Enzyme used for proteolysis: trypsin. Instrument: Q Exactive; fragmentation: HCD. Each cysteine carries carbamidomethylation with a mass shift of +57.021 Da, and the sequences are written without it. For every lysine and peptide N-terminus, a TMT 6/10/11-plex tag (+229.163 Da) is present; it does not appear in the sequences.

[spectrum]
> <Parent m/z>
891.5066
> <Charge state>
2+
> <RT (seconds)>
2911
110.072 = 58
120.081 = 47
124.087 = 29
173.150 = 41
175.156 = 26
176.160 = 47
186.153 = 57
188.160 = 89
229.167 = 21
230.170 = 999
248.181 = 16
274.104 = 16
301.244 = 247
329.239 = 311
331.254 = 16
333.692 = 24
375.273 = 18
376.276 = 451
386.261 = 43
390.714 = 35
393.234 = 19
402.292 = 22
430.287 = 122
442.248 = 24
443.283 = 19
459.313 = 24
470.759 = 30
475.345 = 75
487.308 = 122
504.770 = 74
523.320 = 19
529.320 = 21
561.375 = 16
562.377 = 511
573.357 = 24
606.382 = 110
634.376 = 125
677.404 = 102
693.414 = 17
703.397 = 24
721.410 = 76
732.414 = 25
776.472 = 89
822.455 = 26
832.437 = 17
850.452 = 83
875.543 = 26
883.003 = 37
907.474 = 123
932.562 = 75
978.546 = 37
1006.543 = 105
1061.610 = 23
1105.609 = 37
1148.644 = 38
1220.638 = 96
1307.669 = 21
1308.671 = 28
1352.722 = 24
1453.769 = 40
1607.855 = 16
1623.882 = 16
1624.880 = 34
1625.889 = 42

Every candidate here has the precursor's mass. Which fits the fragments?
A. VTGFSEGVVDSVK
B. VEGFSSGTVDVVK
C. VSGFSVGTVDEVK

VTGFSEGVVDSVK (A). The b and y ions that match come to 22 for A, 5 for B and 5 for C.

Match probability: 99%
Fragment annotation: immonium F = 120.081 | whole tag = 230.170 | int. SEG = 274.104 | a(1) = 301.244 | b(1) = 329.239 | y(1) = 376.276 | a(2) = 402.292 | b(2) = 430.287 | a(3) = 459.313 | y(2) = 475.345 | b(3) = 487.308 | y(3) = 562.377 | a(4) = 606.382 | b(4) = 634.376 | y(4) = 677.404 | a(5) = 693.414 | b(5)-H2O = 703.397 | b(5) = 721.410 | y(5) = 776.472 | a(6) = 822.455 | b(6)-H2O = 832.437 | b(6) = 850.452 | y(6) = 875.543 | b(7) = 907.474 | y(7) = 932.562 | a(8) = 978.546 | b(8) = 1006.543 | y(8) = 1061.610 | b(9) = 1105.609 | y(9) = 1148.644 | b(10) = 1220.638 | b(11) = 1307.669 | b(11) M+1 = 1308.671 | y(11) = 1352.722 | y(12) = 1453.769